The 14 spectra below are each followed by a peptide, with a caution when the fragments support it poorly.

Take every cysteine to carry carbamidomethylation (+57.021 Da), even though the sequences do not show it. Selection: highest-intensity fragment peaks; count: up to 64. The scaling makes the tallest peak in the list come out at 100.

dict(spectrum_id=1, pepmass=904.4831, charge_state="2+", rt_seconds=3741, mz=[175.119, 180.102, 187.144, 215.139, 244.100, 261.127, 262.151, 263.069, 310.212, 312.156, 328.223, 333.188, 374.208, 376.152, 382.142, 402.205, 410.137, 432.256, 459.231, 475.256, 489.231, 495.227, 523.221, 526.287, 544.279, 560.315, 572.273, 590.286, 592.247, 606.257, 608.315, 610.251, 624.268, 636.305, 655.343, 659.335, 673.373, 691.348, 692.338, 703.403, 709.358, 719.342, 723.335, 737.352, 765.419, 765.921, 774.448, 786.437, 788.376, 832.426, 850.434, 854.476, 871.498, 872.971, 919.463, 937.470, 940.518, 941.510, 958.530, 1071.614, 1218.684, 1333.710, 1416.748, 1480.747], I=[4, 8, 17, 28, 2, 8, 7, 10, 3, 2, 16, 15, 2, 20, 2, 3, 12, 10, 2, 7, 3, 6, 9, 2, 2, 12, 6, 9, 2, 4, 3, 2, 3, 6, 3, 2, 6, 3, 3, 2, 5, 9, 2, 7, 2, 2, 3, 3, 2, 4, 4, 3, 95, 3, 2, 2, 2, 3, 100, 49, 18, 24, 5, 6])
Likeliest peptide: TLLM(ox)DFLSPTLQVASR, probability 99%
Peak labels:
y1+	175.119
a2+	187.144
b2+	215.139
int LM(ox)	261.127
y2+	262.151
int M(ox)D	263.069
b3-H2O+	310.212
b3+	328.223
y3+	333.188
int LLM(ox)	374.208
int LM(ox)D	376.152
int M(ox)DF	410.137
y4+	432.256
b4+	475.256
int LM(ox)DF	523.221
b5-CH4SO+	526.287
y5+	560.315
b5-H2O+	572.273
b5+	590.286
a6+	709.358
b6-H2O+	719.342
b6+	737.352
y7+	774.448
b7-CH4SO+	786.437
b7-H2O+	832.426
b7+	850.434
y8-NH3+	854.476
y8+	871.498
b8-H2O+	919.463
b8+	937.470
y9-H2O+	940.518
y9-NH3+	941.510
y9+	958.530
y10+	1071.614
y11+	1218.684
y12+	1333.710
y13-CH4SO+	1416.748
y13+	1480.747

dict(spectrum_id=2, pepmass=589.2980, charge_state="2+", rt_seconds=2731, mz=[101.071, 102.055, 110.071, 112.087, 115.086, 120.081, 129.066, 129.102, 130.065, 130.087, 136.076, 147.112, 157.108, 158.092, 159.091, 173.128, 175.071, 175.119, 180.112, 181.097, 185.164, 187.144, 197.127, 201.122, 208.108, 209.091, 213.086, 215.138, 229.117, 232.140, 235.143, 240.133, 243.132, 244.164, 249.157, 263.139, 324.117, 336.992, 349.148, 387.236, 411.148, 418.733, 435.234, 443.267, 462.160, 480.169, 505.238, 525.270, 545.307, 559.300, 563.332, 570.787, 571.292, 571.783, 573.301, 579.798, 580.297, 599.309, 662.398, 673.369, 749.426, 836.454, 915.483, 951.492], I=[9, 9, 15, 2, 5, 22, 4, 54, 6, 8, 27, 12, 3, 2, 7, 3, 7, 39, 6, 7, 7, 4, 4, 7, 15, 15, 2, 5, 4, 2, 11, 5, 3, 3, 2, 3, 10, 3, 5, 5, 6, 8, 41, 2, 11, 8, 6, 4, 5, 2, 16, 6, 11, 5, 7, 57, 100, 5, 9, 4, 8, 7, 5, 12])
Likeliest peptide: Q(deam)PDSSVKPYR, probability 75%; else QPDSSVKPYR isolated at M+1, probability 25%
Peak labels, assuming the first:
a1+	102.055
immonium R-NH3	112.087
immonium Y	136.076
y1-H2O+	157.108
y1-NH3+	158.092
int SS	175.071
y1+	175.119
b2-H2O+	209.091
int PD	213.086
b3-H2O+	324.117
b4-H2O+	411.148
y7++	418.733
y3+	435.234
y4+	563.332
precursor-H2O++	580.297
y5+	662.398
y6+	749.426
y7+	836.454
y8+	951.492

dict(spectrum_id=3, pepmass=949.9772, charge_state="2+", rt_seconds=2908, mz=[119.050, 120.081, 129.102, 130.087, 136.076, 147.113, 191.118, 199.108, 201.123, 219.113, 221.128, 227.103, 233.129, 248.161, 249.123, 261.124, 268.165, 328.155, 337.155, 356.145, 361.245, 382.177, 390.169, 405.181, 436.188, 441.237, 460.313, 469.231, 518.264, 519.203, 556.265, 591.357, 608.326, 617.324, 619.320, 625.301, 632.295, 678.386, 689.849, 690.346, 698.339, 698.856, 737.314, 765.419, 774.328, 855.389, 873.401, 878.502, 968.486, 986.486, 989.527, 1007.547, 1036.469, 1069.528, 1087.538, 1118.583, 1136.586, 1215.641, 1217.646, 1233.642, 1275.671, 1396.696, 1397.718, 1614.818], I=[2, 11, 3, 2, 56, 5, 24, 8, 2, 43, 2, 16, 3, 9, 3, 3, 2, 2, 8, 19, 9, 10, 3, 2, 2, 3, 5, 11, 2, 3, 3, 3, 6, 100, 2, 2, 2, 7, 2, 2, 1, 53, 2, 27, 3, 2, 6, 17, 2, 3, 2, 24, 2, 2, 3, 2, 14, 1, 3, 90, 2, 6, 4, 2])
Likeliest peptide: (ac)-NKAFYPEEISSMVLTK, probability 80%; else NK(ac)AFYPEEISSMVLTK, probability 10%
Peak labels, assuming the first:
immonium F	120.081
y1-H2O+	129.102
y1-NH3+	130.087
immonium Y	136.076
y1+	147.113
int AF-CO	191.118
int PE-CO	199.108
int IS	201.123
int AF	219.113
int PE	227.103
int YP-CO	233.129
y2+	248.161
int YP	261.124
int PEE	356.145
y3+	361.245
int AFY	382.177
int YPE	390.169
int SSMV	405.181
y4+	460.313
int PEEI	469.231
int PEEIS	556.265
y5+	591.357
y11++	617.324
y6+	678.386
y12-H2O++	689.849
y12-NH3++	690.346
y12++	698.856
y7+	765.419
y8+	878.502
y9-H2O+	989.527
y9+	1007.547
y10-H2O+	1118.583
y10+	1136.586
y11-H2O+	1215.641
y11+	1233.642
y12+	1396.696
y14+	1614.818

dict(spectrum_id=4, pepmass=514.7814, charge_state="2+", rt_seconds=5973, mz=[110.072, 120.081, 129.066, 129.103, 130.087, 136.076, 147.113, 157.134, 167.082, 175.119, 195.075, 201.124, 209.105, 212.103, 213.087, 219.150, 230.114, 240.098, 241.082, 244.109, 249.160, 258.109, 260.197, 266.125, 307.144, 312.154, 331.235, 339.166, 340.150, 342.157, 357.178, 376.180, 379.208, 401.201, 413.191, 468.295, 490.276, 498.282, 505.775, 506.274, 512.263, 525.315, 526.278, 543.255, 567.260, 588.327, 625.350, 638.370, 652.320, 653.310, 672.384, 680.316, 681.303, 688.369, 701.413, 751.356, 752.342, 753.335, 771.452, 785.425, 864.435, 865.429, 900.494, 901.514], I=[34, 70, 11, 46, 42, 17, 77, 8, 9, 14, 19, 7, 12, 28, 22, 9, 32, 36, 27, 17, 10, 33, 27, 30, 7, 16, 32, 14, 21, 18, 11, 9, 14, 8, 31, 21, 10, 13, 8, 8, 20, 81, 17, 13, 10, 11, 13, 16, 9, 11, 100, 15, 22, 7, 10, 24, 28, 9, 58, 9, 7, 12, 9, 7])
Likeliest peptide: QEVFGHAIK, probability 99%
Peak labels:
immonium H	110.072
immonium F	120.081
y1-H2O+	129.103
y1-NH3+	130.087
y1+	147.113
int HA	209.105
a2+	230.114
b2-H2O+	240.098
b2-NH3+	241.082
b2+	258.109
y2+	260.197
int GHA	266.125
y3+	331.235
b3-H2O+	339.166
b3-NH3+	340.150
int FGH	342.157
b3+	357.178
b7-H2O++	376.180
int GHAI	379.208
int FGHA	413.191
y4+	468.295
precursor-H2O++	505.775
precursor-H2O++ isotope	506.274
y5+	525.315
b5-H2O+	543.255
y6+	672.384
b6-H2O+	680.316
b6-NH3+	681.303
b7-H2O+	751.356
b7-NH3+	752.342
y7+	771.452
b8-H2O+	864.435
b8-NH3+	865.429
y8+	900.494

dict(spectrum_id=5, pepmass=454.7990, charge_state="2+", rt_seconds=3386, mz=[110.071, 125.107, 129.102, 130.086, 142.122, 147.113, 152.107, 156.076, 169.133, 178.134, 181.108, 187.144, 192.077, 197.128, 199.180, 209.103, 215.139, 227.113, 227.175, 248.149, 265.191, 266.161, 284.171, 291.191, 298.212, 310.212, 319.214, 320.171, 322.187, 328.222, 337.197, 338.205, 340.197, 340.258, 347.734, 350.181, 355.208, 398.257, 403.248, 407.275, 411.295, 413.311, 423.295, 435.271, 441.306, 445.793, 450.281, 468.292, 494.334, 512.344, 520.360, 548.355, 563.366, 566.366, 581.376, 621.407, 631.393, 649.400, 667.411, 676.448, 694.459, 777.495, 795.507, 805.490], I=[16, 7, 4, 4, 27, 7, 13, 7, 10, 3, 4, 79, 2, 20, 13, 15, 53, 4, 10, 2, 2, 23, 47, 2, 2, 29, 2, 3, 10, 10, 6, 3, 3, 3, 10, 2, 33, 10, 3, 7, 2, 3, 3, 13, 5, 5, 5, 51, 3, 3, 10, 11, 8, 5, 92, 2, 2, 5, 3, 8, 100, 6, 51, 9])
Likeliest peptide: LTILLAHK, probability 80%; else LTIILAHK, probability 15%
Peak labels, assuming the first:
immonium H	110.071
y1-H2O+	129.102
y1-NH3+	130.086
y1+	147.113
int AH-CO	181.108
a2+	187.144
b2-H2O+	197.128
int IL-CO	199.180
int AH	209.103
b2+	215.139
int IL	227.175
y2-H2O+	266.161
y2+	284.171
y5++	291.191
int LLA	298.212
b3-H2O+	310.212
int LAH	322.187
b3+	328.222
y3-H2O+	337.197
int ILL	340.258
y6++	347.734
y3+	355.208
y7++	398.257
int ILLA	411.295
a4+	413.311
b4-H2O+	423.295
int LLAH	435.271
b4+	441.306
precursor-H2O++	445.793
y4-H2O+	450.281
y4+	468.292
y5+	581.376
y6+	694.459
y7-H2O+	777.495
y7+	795.507

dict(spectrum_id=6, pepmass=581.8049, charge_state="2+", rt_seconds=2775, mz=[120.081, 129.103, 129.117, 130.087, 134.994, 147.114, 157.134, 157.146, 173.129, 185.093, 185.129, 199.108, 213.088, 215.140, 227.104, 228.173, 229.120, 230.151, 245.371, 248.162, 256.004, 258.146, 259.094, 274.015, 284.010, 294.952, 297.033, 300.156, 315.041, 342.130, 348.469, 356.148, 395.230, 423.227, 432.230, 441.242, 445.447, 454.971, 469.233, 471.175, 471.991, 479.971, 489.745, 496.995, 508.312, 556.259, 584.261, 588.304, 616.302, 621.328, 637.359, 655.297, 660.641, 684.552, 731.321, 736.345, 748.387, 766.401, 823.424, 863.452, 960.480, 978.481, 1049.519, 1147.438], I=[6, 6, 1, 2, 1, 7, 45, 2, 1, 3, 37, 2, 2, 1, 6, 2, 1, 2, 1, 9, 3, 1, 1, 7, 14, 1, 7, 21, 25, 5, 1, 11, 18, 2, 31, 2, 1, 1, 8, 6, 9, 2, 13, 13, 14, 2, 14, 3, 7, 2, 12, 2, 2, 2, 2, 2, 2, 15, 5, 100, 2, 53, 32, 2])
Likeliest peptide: IADPEELFTK, probability 99%
Peak labels:
immonium F	120.081
y1-H2O+	129.103
y1-NH3+	130.087
y1+	147.114
a2+	157.134
int DP-CO	185.093
b2+	185.129
int PE-CO	199.108
int DP	213.088
int PE	227.104
y2-H2O+	230.151
y2+	248.162
int EE	259.094
b3+	300.156
int DPE	342.130
int PEE	356.148
y3+	395.230
y7-H2O++	423.227
y7++	432.230
int PEEL	469.233
int DPEE	471.175
y8++	489.745
y4+	508.312
int PEELF	616.302
y5+	637.359
b6+	655.297
y6-H2O+	748.387
y6+	766.401
y7+	863.452
y8-H2O+	960.480
y8+	978.481
y9+	1049.519

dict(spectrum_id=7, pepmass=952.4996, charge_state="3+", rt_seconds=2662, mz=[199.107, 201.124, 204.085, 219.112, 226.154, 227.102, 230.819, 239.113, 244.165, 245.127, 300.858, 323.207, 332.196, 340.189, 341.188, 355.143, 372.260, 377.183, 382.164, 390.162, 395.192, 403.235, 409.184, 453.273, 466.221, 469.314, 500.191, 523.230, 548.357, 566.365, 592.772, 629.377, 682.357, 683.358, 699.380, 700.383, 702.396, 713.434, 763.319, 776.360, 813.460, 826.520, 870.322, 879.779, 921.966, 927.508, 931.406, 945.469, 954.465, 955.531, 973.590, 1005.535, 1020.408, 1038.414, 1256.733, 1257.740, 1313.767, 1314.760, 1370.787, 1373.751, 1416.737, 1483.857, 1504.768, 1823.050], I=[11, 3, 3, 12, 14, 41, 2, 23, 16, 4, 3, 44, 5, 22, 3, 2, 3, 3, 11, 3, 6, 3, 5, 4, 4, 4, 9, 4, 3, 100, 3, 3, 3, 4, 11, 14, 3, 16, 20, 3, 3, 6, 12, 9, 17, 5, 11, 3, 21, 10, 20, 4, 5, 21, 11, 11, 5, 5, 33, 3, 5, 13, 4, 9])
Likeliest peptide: PPPCPRCPAPELLGGPSVFLFPPKPK, probability 90%
Peak labels:
y2-H2O+	226.154
y2+	244.165
int PPK	323.207
int PEL	340.189
int PPC	355.143
y3+	372.260
int PAPE	395.192
int PELL	453.273
y4+	469.314
y5+	566.365
y6+	713.434
y7+	826.520
y8+	973.590
y11+	1256.733
y11+ isotope	1257.740
y12+	1313.767
y12+ isotope	1314.760
y13+	1370.787
y14+	1483.857
y17+	1823.050

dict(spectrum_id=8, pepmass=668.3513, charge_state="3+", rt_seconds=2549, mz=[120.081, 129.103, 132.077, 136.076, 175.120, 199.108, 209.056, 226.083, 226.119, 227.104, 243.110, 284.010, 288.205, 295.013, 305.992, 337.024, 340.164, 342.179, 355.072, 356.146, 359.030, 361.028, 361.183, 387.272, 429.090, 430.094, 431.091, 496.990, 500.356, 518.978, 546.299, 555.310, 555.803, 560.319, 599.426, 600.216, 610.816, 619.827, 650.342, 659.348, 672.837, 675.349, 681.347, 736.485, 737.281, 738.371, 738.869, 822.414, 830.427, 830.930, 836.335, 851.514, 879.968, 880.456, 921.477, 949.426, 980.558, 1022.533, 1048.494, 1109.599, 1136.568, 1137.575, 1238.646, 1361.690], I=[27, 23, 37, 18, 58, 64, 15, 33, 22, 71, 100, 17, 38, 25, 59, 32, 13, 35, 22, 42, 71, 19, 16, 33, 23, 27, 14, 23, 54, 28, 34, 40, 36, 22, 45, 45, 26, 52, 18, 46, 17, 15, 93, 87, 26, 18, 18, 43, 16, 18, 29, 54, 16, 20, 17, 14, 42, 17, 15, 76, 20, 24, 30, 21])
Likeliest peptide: (ac)-LVRADAPEEEDHVLVLR, probability 90%
Peak labels:
y1+	175.120
y2+	288.205
int PEE	356.146
y3+	387.272
y4+	500.356
y9-H2O++	546.299
y9++	555.310
y5+	599.426
int PEEED	600.216
y10-H2O++	610.816
y10++	619.827
y11-H2O++	659.348
y6+	736.485
int PEEEDH	737.281
y7+	851.514
y8+	980.558
y9+	1109.599
y10+	1238.646

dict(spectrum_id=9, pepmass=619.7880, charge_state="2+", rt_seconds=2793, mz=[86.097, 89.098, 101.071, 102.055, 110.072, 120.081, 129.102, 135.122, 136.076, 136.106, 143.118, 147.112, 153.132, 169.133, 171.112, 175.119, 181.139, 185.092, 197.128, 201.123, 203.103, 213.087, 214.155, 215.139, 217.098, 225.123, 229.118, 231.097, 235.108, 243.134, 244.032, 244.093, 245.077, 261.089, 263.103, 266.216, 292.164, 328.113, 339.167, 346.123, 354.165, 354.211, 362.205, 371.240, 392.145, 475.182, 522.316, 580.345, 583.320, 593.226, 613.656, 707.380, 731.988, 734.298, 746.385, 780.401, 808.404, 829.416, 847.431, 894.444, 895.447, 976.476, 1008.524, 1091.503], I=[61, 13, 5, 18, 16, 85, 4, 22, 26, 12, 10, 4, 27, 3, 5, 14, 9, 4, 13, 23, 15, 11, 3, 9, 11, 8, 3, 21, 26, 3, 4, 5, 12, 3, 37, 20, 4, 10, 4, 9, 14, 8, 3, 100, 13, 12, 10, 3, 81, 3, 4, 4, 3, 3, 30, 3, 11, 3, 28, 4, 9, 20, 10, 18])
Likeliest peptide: FDETYPDPVR, probability 99%
Peak labels:
immonium E	102.055
immonium F	120.081
immonium Y	136.076
int PV-CO	169.133
y1+	175.119
int PD-CO	185.092
int PV	197.128
int ET-CO	203.103
int PD	213.087
int ET	231.097
a2+	235.108
int DE	245.077
b2+	263.103
y5++	292.164
int DET-H2O	328.113
int DET	346.123
y3-NH3+	354.211
y3+	371.240
b3+	392.145
b4-H2O+	475.182
y5+	583.320
y6+	746.385
y7-H2O+	829.416
y7+	847.431
y8+	976.476
y9+	1091.503

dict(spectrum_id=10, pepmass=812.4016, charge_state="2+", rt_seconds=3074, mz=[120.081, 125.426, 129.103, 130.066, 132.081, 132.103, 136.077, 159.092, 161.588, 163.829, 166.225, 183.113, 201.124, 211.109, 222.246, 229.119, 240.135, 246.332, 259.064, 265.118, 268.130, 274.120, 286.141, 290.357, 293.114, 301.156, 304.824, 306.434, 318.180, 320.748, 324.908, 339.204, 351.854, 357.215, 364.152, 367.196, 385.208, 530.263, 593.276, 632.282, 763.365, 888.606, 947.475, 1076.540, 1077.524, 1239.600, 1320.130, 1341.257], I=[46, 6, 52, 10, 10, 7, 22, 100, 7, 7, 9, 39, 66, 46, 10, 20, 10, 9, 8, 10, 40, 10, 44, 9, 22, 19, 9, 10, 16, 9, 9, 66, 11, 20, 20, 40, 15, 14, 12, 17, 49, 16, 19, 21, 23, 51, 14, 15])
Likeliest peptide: EVGVYEALKDDSWL, probability 99%
Peak labels:
y1+	132.103
immonium Y	136.077
immonium W	159.092
a2+	201.124
b2-H2O+	211.109
b2+	229.119
int YE-CO	265.118
b3-H2O+	268.130
int SW	274.120
b3+	286.141
int YE	293.114
y2+	318.180
a4+	357.215
int YEA	364.152
b4-H2O+	367.196
b4+	385.208
b5-H2O+	530.263
y6+	763.365
y8+	947.475
y9+	1076.540
y10+	1239.600

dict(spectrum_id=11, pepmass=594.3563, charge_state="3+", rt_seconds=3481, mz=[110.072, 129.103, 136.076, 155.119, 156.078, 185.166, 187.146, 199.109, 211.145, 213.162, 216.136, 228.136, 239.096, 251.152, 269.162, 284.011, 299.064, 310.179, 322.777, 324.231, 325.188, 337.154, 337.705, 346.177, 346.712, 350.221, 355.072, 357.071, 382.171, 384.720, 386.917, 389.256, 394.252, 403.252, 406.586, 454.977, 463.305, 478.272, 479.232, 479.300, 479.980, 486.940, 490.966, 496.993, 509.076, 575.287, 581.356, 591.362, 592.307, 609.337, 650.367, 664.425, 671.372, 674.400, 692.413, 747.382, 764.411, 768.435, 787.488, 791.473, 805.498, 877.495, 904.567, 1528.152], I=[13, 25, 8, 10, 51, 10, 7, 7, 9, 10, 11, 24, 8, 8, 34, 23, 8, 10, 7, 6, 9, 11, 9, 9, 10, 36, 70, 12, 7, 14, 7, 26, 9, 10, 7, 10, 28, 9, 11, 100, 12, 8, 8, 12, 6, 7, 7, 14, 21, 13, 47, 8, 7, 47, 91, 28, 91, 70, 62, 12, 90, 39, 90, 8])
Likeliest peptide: LVHLQTLVLNGNPLLH, probability 99%
Peak labels:
immonium H	110.072
y1+	156.078
a2+	185.166
int PL	211.145
b2+	213.162
int LN	228.136
y2-H2O+	251.152
y2+	269.162
int PLL	324.231
int NPL	325.188
b6-H2O++	337.705
b6++	346.712
b3+	350.221
b7++	403.252
b4+	463.305
y4+	479.300
b5+	591.362
y6+	650.367
b6-H2O+	674.400
b6+	692.413
y7-NH3+	747.382
y7+	764.411
b7-H2O+	787.488
b7+	805.498
y8+	877.495
b8+	904.567

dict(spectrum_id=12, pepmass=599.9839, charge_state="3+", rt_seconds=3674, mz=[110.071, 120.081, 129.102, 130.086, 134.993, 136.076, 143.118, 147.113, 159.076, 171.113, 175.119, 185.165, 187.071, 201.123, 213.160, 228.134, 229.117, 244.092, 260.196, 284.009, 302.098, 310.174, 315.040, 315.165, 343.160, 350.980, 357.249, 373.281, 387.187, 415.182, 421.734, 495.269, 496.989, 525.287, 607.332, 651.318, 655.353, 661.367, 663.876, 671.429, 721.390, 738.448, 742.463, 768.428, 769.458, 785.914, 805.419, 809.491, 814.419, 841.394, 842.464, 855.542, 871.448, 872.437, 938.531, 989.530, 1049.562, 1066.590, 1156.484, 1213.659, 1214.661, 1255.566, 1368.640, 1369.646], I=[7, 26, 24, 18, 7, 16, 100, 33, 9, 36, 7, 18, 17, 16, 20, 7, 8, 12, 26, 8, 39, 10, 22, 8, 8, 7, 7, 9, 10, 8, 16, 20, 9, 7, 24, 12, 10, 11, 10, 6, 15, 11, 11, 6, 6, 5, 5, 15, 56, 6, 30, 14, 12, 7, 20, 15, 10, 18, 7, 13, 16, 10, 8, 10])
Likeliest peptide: AVGEDLFQEAHEVILK, probability 99%
Peak labels:
immonium H	110.071
immonium F	120.081
y1-H2O+	129.102
y1-NH3+	130.086
a2+	143.118
y1+	147.113
int GE-CO	159.076
b2+	171.113
int VI-CO	185.165
int GE	187.071
int DL-CO	201.123
int VI	213.160
b3+	228.134
int DL	229.117
y2+	260.196
int GED	302.098
y3+	373.281
int GEDL	415.182
y9-NH3++	525.287
y10++	607.332
y11++	663.876
y12++	721.390
y6+	738.448
y13++	785.914
y14-H2O++	805.419
y7+	809.491
y14++	814.419
y8+	938.531
y9-NH3+	1049.562
y9+	1066.590
y10+	1213.659
y10+ isotope	1214.661

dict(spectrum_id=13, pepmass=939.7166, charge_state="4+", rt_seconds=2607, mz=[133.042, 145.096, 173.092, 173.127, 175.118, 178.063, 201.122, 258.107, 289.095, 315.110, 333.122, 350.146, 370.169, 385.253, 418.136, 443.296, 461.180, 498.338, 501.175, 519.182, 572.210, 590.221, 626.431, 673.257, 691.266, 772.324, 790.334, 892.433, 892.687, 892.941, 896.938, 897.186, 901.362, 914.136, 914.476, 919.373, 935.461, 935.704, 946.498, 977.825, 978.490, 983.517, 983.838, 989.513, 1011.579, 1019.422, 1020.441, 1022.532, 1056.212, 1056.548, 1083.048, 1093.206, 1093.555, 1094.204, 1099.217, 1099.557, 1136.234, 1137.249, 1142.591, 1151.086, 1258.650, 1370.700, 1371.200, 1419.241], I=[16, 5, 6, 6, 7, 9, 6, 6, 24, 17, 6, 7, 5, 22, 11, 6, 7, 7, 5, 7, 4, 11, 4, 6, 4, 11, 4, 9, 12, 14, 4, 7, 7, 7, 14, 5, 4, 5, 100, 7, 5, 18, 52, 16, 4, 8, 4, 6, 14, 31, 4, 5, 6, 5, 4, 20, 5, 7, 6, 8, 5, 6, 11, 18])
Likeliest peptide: ATCQETVEPPQTLHQQQQQQQQQQEKLPIRQ, probability 90%
Peak labels:
immonium C(cam)	133.042
a2+	145.096
b2+	173.092
int TV-CO	173.127
int TV	201.122
int QE	258.107
int CQ	289.095
b3-H2O+	315.110
b3+	333.122
int CQE	418.136
b4+	461.180
int TCQE	519.182
b5-H2O+	572.210
b5+	590.221
b6-H2O+	673.257
b6+	691.266
b7-H2O+	772.324
b7+	790.334
b8-H2O+	901.362
y22+++	914.136
y22+++ isotope	914.476
b8+	919.373
precursor-NH3++++	935.461
precursor-NH3++++ isotope	935.704
y23+++	946.498
y24+++	989.513
y8+	1011.579
y25+++	1022.532
y26+++	1056.212
y26+++ isotope	1056.548
y27+++	1099.217
y18-NH3++	1142.591
y18++	1151.086
y22++	1370.700
y22++ isotope	1371.200
y23++	1419.241

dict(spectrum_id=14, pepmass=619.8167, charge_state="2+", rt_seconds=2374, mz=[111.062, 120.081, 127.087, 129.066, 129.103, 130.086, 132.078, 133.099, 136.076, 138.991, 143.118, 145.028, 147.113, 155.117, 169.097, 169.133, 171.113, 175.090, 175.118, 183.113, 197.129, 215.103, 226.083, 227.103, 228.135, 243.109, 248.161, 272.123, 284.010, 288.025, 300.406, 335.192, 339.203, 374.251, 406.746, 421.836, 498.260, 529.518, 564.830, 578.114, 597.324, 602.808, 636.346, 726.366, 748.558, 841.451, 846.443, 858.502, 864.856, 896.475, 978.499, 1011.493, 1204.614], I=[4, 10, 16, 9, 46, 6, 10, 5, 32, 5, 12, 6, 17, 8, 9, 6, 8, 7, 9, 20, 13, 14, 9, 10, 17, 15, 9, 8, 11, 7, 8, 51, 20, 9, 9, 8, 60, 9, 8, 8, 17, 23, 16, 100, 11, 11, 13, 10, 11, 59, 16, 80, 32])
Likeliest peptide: GVAN(deam)GIEVYSTK, probability 98%
Peak labels:
a2+	129.103
y1-NH3+	130.086
immonium Y	136.076
int VA-CO	143.118
y1+	147.113
int VA	171.113
b3+	228.135
y2+	248.161
y3+	335.192
y4+	498.260
y5+	597.324
y6+	726.366
y8+	896.475
y9+	1011.493

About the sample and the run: This sample is of Homo sapiens origin. The experiment used HCD for fragmentation.